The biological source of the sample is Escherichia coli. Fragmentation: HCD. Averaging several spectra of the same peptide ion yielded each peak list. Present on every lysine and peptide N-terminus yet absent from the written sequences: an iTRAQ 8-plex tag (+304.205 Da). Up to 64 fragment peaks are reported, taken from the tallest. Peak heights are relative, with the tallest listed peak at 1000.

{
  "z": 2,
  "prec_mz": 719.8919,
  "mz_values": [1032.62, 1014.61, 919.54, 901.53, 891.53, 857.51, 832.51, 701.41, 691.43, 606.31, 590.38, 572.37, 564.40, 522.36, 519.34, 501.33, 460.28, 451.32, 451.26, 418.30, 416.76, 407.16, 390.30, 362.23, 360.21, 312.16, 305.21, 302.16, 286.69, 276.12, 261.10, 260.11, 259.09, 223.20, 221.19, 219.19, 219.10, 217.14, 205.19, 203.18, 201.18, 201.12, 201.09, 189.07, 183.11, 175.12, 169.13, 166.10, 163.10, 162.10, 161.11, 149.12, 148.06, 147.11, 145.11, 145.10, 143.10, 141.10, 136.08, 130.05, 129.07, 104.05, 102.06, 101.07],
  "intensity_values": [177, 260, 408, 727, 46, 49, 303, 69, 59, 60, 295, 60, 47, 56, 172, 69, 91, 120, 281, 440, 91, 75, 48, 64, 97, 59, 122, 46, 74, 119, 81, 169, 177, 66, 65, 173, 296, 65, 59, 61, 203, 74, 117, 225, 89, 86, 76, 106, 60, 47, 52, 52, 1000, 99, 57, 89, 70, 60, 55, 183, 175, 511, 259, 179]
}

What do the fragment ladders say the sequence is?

The precursor is at m/z 719.8919, its charge is 2+, and its neutral mass is 1437.769 Da.

Reading the y ions from the C-terminus, with water plus a proton (19.018) as the start:
y1 148.06: +129.04 = E
y2 219.10: +71.04 = A
y3 276.12: +57.02 = G
y4 407.16: +131.04 = M
Gap between the last y ion and the whole peptide (MH+): 1031.62 = a gap, not read here

b series (read from the N-terminus; start 1.007, a proton):
b1 418.30: +417.29 = L/I with the terminal +304.21
b2 519.34: +101.04 = T
b3 590.38: +71.04 = A
b5 832.51: +242.13 = tentatively E + L/I, order unknown
b6 919.54: +87.03 = S
b7 1032.62: +113.08 = L/I

Reading, N- to C-terminus: LTA[242.13 Da]SLMGAE (unresolved stretches are given as masses). L = Leu or Ile.

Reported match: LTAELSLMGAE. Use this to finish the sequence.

242.13: EL, 242.127 by calculation
Its calculated mass is 1437.769 Da, and the precursor gives 1437.769.

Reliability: 99%
What each peak is:
- y1, 148.06
- b6-H2O, 901.53
- immonium M, 104.05
- b1, 418.30
- b6, 919.54
- b5, 832.51
- y2, 219.10
- b3, 590.38
- b7-H2O, 1014.61
- immonium E, 102.06
- internal-MG, 189.07
- y1-H2O, 130.05
- internal-GA-CO, 101.07
- b7, 1032.62
- internal-GA, 129.07
- b2, 519.34
- internal-MGA, 260.11
- intact tag, 305.21
- y3, 276.12
- y2-H2O, 201.09
- internal-LS-H2O, 183.11
- y4, 407.16
- internal-LS, 201.12
- b2-H2O, 501.33
- b4-H2O, 701.41
- b3-H2O, 572.37
- a1, 390.30
- internal-LMG, 302.16